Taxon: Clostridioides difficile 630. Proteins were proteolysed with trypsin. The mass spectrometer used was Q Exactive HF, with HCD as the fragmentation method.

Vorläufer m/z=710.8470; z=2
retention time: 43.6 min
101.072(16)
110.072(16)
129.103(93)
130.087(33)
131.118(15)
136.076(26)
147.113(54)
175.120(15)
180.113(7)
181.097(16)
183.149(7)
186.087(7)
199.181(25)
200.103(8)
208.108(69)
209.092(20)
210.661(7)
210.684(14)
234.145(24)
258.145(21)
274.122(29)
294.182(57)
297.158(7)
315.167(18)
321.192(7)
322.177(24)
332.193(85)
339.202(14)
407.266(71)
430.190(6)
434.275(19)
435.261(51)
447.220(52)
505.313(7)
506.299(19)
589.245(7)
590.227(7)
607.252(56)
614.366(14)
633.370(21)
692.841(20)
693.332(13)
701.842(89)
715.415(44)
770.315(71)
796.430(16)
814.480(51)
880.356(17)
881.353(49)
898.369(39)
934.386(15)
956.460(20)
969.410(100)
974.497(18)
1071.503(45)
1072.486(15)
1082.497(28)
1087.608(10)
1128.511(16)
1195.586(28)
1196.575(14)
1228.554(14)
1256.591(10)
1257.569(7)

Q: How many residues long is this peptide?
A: The peptide is 12 residues long.

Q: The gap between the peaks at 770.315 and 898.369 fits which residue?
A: Here the gap is 128.054, a match for glutamine (Q) with its residue mass of 128.059.

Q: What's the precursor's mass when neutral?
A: 1419.679 Da; that is (m/z − 1.00728) times 2.

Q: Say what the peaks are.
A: {"y1 +K": 147.113, "y3 +GQ": 332.193, "y4 +D": 447.220, "y5 +C[Carbamidomethyl]": 607.252, "y6 +Y": 770.315, "y7 +Q": 898.369, "y8 +A": 969.410, "y9 +L": 1082.497, "y10 +L": 1195.586, "b3 +QPL": 339.202, "y1-H2O": 129.103, "y1-NH3": 130.087, "y2-NH3": 258.145, "y3-NH3": 315.167, "y4-NH3": 430.190, "y5-H2O": 589.245, "y5-NH3": 590.227, "y7-H2O": 880.356, "y7-NH3": 881.353, "b2-H2O": 208.108, "b2-NH3": 209.092, "b3-H2O": 321.192, "b3-NH3": 322.177, "b4-H2O": 434.275, "b4-NH3": 435.261, "b5-H2O": 505.313, "b5-NH3": 506.299, "b6-H2O": 633.370, "b7-H2O": 796.430, "b8-H2O": 956.460, "b9-H2O": 1071.503, "b9-NH3": 1072.486, "b10-H2O": 1128.511, "b11-NH3": 1257.569, "a1": 101.072, "precursor-H2O 2+": 701.842, "internal GQ": 186.087, "internal AQ": 200.103, "immonium Y": 136.076}

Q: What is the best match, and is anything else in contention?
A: QPLLAQYC[Carbamidomethyl]DGQK
Estimated confidence: 0.99
Lower-ranked matches: none

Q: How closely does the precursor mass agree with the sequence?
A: m/z (calc) = 710.8481; error = -1.5 ppm.